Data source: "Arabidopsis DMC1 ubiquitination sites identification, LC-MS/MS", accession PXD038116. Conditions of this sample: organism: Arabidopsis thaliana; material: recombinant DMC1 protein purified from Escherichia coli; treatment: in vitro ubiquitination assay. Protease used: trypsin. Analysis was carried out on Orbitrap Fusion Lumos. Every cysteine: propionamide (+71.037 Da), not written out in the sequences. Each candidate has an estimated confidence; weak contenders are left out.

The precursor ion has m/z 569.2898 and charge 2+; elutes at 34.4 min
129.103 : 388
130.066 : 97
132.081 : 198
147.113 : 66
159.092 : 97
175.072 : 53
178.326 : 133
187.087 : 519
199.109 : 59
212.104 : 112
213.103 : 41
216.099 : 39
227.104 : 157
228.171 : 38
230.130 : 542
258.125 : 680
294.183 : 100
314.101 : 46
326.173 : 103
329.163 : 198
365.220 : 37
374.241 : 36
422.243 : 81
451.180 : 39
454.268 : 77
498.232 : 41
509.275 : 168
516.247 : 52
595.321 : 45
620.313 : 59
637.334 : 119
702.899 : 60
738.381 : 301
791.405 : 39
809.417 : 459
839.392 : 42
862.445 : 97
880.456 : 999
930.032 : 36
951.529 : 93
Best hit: AWAATQSGAFK (prob. 99%)
Intensity explained: 68%
Bonds covered: 9 of 10
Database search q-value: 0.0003
Assignments: 147.113 = y1, 294.183 = y2, 365.220 = y3, 422.243 = y4, 509.275 = y5, 637.334 = y6, 738.381 = y7, 809.417 = y8, 880.456 = y9, 258.125 = b2, 329.163 = b3, 129.103 = y1-H2O, 620.313 = y6-NH3, 791.405 = y8-H2O, 862.445 = y9-H2O, 230.130 = a2, 216.099 = internal QS, 159.092 = imm. W